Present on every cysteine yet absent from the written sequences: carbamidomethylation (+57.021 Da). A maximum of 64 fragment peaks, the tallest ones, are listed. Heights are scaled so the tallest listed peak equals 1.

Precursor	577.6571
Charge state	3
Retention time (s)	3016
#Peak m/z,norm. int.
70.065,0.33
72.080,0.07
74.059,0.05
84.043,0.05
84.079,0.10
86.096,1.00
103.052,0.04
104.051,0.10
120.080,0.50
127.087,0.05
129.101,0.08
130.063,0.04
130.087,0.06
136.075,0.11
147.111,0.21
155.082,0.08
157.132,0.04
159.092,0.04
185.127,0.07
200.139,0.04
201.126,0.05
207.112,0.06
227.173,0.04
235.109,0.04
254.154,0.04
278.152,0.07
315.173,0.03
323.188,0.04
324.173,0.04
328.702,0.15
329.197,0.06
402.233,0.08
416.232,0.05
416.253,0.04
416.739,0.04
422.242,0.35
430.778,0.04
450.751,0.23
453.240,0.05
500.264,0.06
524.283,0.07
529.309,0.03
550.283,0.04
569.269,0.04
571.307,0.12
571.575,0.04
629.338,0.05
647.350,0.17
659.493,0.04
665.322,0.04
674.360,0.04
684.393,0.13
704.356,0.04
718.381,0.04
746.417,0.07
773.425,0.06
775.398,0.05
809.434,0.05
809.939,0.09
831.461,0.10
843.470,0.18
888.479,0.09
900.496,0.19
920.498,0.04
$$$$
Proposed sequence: IAKEEIFGPVQQIMK (99%)
Mass error: +3.3 ppm
Share of listed intensity explained: 72%
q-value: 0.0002
Protein: Aldehyde dehydrogenase 1A1 (ALDH1A1, P00352)
Position in protein: 396-410
Taxon: Homo sapiens
Measured neutral mass: 1729.949 Da
Ions assigned:
- immonium L/I, 86.096
- immonium F, 120.080
- y7++, 422.242
- immonium P, 70.065
- y8++, 450.751
- y1, 147.111
- y8, 900.496
- y7, 843.470
- y5, 647.350
- b6, 684.393
- b5, 571.307
- b7, 831.461
- immonium M, 104.051
- y14++ 13C, 809.939
- b8, 888.479
- y1-H2O, 129.101
- int(GP), 155.082
- y6, 746.417
- y2, 278.152
- immonium V, 72.080
- y9++, 524.283
- b2, 185.127
- y1-NH3, 130.087
- int(GP-CO), 127.087
- b7++, 416.232
- immonium E-H2O, 84.043
- y14++, 809.434
- a2, 157.132
- int(AK), 200.139

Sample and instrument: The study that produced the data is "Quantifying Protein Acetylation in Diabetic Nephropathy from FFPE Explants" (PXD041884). Organism of origin: Homo sapiens. The digesting enzyme was trypsin. Fragmentation by CID; spectra measured on 6550 iFunnel Q-TOF LC/MS.